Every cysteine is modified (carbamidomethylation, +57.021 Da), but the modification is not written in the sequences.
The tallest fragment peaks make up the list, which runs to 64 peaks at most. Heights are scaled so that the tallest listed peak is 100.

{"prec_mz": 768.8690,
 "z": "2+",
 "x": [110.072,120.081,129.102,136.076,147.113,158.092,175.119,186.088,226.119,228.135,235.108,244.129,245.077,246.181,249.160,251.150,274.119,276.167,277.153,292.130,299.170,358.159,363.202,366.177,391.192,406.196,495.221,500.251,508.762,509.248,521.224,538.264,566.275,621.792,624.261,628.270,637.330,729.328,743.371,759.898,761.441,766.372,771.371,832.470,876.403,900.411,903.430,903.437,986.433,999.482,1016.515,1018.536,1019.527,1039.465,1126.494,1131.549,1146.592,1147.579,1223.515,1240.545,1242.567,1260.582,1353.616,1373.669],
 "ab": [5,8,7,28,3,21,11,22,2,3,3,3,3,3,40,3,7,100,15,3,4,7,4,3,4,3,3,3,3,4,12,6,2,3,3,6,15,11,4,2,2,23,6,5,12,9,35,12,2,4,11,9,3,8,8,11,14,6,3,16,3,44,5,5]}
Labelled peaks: 175.119 y1 +R | 276.167 y2 +T | 391.192 y3 +D | 538.264 y4 +F | 637.330 y5 +V | 766.372 y6 +E | 903.430 y7 +H | 1016.515 y8 +L | 508.762 y8²⁺ | 1131.549 y9 +D | 566.275 y9²⁺ | 1260.582 y10 +E | 1373.669 y11 +I | 277.153 b2 +YI | 406.196 b3 +E | 521.224 b4 +D | 771.371 b6 +LH | 900.411 b7 +E | 999.482 b8 +V | 158.092 y1-NH3 | 1242.567 y10-H2O | 621.792 y10-H2O²⁺ | 249.160 a2 | 743.371 a6 | 245.077 ED internal | 251.150 LH internal | 358.159 IED internal | 366.177 DLH internal | 495.221 EDLH internal | 110.072 imm. H | 120.081 imm. F | 136.076 imm. Y
Possible identities:
1. YIEDLHEVFDTR	very strong
Elemental formula: C69H101N17O23 | Share of listed intensity explained: 69% | Bonds covered: 11 of 11 | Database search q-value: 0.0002

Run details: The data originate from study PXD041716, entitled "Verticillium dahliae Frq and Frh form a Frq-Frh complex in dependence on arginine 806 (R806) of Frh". Species sampled: Verticillium dahliae JR2. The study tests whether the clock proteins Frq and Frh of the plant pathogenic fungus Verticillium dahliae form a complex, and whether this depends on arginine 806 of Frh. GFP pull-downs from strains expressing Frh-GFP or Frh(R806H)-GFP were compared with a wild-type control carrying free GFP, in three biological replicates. The sample: strain: JR2; material: mycelium; medium: simulated xylem medium; time: 2 days; extract: GFP pull-down eluate. Protein cleavage by trypsin. The mass spectrometer used for acquisition was Q Exactive HF. Multiply charged fragments may be listed at their singly charged m/z, since the data were charge-deconvoluted.